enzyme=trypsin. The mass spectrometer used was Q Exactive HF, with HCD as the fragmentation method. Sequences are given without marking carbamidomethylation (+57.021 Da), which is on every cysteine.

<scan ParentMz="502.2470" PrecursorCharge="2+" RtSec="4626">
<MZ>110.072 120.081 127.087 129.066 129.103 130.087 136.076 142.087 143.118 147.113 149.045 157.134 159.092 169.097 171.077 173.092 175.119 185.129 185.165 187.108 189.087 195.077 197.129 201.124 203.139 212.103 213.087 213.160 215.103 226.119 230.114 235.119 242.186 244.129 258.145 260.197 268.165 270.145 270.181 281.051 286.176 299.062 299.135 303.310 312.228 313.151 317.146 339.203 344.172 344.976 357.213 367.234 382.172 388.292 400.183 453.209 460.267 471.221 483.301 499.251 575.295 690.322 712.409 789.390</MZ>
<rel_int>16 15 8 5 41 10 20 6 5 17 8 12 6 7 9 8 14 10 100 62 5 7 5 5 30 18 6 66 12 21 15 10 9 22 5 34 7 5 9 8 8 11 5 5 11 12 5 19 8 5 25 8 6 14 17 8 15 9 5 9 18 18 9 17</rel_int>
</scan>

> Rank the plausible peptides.
DVVDDVWR
ID confidence: 99%

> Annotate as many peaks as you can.
| m/z | ion |
|---|---|
| 187.11 | a2 |
| 690.32 | y5 |
| 575.30 | y4 |
| 789.39 | y6 |
| 460.27 | y3 |
| 175.12 | y1 |
| 215.10 | b2 |
| 286.18 | a3 |
| 344.17 | y2-NH3 |
| 159.09 | Imm-W |